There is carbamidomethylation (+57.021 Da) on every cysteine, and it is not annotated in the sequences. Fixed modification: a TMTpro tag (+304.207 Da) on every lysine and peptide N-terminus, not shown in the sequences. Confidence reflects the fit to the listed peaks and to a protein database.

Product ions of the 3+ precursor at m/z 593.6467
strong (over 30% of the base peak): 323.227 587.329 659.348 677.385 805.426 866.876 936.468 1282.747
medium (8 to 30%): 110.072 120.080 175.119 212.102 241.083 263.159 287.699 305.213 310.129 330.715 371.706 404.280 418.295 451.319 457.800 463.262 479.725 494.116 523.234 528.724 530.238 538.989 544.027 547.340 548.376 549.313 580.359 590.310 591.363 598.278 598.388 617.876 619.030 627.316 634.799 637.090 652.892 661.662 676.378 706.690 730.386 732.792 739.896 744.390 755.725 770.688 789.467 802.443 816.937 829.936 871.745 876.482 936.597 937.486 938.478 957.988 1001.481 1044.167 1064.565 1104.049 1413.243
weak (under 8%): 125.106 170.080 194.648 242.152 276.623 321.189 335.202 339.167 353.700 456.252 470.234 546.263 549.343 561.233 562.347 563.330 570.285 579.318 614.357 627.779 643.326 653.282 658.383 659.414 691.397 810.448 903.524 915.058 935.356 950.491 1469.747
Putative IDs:
- IEEEMLALQNER [99%]
Theoretical neutral mass: 1777.9205 Da
Precursor mass error: -1.2 ppm
Explained intensity: 20%
Backbone bonds with an ion: 9 of 11
From protein: Serine/threonine-protein kinase TAO1 (TAOK1, Q7L7X3)
Protein positions: 849-860
Species: Homo sapiens
Observed mass: 1777.918 Da
Order taken from the database: Q9-E11
Interpreted peaks: 175.119 is y1 | 305.213 is whole tag | 418.295 is b1 | 546.263 is y4 | 547.340 is b2 | 659.348 is y5 | 676.378 is b3 | 730.386 is y6 | 805.426 is b4 | 936.468 is b5

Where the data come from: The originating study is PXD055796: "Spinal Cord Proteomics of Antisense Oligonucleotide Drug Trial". Organism of origin: Homo sapiens. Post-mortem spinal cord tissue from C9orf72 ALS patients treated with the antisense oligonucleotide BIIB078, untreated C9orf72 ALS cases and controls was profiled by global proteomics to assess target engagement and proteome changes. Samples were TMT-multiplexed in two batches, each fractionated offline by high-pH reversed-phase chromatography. The sample: run type: fraction series; material: spinal cord tissue; extract: high-pH reversed-phase peptide fraction; fraction: 49. Protease used: trypsin. Instrument: Orbitrap Astral; fragmentation: HCD.